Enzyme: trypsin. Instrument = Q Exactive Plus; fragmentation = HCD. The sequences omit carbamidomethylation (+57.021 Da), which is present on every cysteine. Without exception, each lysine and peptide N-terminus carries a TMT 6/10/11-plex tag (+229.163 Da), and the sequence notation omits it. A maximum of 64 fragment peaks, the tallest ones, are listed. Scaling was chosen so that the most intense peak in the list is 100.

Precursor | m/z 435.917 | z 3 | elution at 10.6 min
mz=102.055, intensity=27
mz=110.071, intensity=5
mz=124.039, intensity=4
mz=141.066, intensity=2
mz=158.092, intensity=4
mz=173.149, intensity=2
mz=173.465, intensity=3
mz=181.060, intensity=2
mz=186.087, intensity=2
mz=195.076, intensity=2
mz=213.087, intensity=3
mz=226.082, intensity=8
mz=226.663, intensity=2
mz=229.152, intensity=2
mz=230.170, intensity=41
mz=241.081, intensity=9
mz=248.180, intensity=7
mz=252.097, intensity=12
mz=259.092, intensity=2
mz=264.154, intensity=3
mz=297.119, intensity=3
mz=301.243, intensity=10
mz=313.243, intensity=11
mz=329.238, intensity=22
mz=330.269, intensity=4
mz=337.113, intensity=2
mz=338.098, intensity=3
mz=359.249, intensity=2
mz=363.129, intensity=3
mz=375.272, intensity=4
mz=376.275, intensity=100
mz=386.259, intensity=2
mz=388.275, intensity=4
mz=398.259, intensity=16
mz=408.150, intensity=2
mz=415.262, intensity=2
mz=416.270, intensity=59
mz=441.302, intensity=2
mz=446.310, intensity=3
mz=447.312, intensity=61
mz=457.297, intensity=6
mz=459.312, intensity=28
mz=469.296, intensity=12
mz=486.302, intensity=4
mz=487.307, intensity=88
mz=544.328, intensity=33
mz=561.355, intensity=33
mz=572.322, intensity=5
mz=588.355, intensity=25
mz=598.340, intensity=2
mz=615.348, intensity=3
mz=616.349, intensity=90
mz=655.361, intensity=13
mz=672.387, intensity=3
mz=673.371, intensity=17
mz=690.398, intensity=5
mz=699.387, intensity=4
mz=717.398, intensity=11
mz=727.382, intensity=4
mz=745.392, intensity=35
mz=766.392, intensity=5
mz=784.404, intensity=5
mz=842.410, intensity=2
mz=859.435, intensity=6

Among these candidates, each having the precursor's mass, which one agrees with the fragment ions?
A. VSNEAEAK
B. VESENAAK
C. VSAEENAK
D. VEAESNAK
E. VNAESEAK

C, peptide VSAEENAK. Count the b and y ions that match: 5 for A, 4 for B, 10 for C, 6 for D and 4 for E.

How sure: 0.99
Assignments:
imm(E): 102.055
int. NA-CO: 158.092
int. NA: 186.087
intact tag: 230.170
int. EE-H2O: 241.081
int. EE: 259.092
a1: 301.243
b1: 329.238
y1-NH3: 359.249
y1: 376.275
a2: 388.275
b2-H2O: 398.259
b2: 416.270
y2: 447.312
a3: 459.312
b3-H2O: 469.296
b3: 487.307
y3-NH3: 544.328
y3: 561.355
a4: 588.355
b4-H2O: 598.340
b4: 616.349
y4-H2O: 672.387
y4-NH3: 673.371
y4: 690.398
a5: 717.398
b5-H2O: 727.382
b5: 745.392
b6-NH3: 842.410
b6: 859.435